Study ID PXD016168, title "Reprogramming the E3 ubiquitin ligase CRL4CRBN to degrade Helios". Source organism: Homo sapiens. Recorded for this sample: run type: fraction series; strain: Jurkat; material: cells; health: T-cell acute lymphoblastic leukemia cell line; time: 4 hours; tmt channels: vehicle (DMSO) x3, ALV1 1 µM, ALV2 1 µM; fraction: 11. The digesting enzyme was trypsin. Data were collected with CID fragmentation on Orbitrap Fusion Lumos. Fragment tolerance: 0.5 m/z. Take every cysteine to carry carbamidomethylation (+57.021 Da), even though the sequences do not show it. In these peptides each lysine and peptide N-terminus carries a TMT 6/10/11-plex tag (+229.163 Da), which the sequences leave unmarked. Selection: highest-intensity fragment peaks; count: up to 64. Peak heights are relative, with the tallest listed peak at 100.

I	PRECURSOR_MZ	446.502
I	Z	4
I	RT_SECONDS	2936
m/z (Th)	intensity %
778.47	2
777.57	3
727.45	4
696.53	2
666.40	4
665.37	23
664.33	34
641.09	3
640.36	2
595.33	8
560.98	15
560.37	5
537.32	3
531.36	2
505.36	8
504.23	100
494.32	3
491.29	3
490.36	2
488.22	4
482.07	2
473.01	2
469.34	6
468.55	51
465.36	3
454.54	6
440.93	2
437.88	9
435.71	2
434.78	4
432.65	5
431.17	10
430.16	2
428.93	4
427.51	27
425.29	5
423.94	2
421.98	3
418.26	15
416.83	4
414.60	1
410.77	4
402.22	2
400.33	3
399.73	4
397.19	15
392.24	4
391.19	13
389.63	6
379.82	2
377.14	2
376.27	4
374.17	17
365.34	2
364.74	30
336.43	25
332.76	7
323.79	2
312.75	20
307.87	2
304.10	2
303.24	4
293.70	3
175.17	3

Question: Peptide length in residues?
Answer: Residues: 13.

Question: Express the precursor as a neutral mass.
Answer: That works out to 1781.979 Da: (m/z − 1.00728) × 4.

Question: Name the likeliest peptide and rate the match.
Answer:
1. RVEIAHALCLSER	99%

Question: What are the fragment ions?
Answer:
m/z 175.17: y1
m/z 391.19: y3
m/z 504.23: y4
m/z 664.33: y5
m/z 727.45: b4
m/z 468.55: b6++
m/z 312.75: b6+++
m/z 336.43: b7+++
m/z 560.37: b8++
m/z 640.36: b9++
m/z 374.17: y3-NH3 or b8+++
m/z 392.24: y3 M+1
m/z 505.36: y4 M+1

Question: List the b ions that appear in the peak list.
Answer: b4, b6, b7, b8 and b9.

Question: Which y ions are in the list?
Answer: y1, y3, y4 and y5.

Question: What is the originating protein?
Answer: Homeobox protein Hox-B4 (HOXB4, P17483), residues 192 to 204.

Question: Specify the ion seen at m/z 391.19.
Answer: The peak at m/z 391.19 is y3: the last 3 residues (SER), charge 1+.